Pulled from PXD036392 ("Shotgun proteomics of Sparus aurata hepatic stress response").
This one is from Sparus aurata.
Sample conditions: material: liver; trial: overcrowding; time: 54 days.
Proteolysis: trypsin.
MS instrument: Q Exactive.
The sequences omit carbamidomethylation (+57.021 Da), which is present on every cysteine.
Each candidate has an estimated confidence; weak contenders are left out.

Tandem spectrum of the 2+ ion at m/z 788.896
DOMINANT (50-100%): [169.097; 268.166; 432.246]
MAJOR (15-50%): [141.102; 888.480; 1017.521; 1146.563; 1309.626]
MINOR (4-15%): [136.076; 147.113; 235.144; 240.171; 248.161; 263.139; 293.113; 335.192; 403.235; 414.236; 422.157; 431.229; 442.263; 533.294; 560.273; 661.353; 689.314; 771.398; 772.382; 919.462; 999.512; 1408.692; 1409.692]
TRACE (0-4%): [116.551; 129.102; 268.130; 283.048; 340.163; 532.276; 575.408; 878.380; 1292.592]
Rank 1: PAVYEEVQQTPSTK (prob. 0.99)
Elemental formula: C69H109N17O25 | Monoisotopic mass: 1575.7781 Da | Intensity explained: 91% | Bond coverage: 11 of 13 | Taxon: Sparus aurata | Observed mass: 1575.777 Da
Fragment annotation:
* 129.102 = y1-H2O
* 136.076 = immonium Y
* 141.102 = a2
* 147.113 = y1
* 169.097 = b2
* 235.144 = internal-VY-CO
* 240.171 = a3
* 248.161 = y2
* 263.139 = internal-VY
* 268.166 = b3
* 293.113 = internal-YE
* 335.192 = y3
* 403.235 = a4
* 414.236 = y4-H2O
* 422.157 = internal-YEE
* 431.229 = b4
* 432.246 = y4
* 532.276 = a5
* 533.294 = y5
* 560.273 = b5
* 661.353 = y6
* 689.314 = b6
* 771.398 = y7-H2O
* 772.382 = y7-NH3
* 888.480 = y8
* 999.512 = y9-H2O
* 1017.521 = y9
* 1146.563 = y10
* 1292.592 = y11-NH3
* 1309.626 = y11
* 1408.692 = y12